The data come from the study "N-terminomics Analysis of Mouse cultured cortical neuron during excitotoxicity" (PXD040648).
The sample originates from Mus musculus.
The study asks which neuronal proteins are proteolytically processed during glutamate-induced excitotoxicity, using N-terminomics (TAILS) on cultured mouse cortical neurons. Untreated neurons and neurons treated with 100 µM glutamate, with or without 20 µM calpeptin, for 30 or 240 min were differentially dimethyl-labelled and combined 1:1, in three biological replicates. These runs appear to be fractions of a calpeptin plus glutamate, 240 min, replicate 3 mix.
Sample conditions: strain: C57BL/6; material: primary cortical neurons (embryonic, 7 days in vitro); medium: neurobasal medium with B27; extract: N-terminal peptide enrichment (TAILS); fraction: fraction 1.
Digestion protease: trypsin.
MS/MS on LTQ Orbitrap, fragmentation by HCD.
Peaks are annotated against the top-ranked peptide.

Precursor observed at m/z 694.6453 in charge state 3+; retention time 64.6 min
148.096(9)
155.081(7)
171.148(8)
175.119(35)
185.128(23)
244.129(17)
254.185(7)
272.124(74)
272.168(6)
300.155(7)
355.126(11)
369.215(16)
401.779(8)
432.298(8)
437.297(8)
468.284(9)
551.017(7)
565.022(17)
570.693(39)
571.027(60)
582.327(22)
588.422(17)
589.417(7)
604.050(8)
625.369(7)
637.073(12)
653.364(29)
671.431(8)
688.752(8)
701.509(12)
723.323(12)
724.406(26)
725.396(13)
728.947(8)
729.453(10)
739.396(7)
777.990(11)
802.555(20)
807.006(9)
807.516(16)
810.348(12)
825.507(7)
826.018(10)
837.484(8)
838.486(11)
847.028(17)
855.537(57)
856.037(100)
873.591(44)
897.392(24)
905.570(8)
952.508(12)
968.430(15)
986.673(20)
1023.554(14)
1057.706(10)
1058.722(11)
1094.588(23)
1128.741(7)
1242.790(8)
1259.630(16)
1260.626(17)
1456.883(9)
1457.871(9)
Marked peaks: y1 +R = 175.119; y2 +P = 272.168; y6 = 723.323; y7 +S = 810.348; y8 +S = 897.392; y9 +A = 968.430; b3-H2O = 355.126
Proposed sequence: EDQASTPGLSQASSGSC(cam)FPR
Estimated confidence: 90%
Elemental formula: C84H132N26O34S
Error: +1.0 ppm
Bonds covered: 6 of 19
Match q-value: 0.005
Source protein: SURP and G-patch domain-containing protein 2 (Sugp2, Q8CH09)
Position in protein: 916-935
Taxon: Mus musculus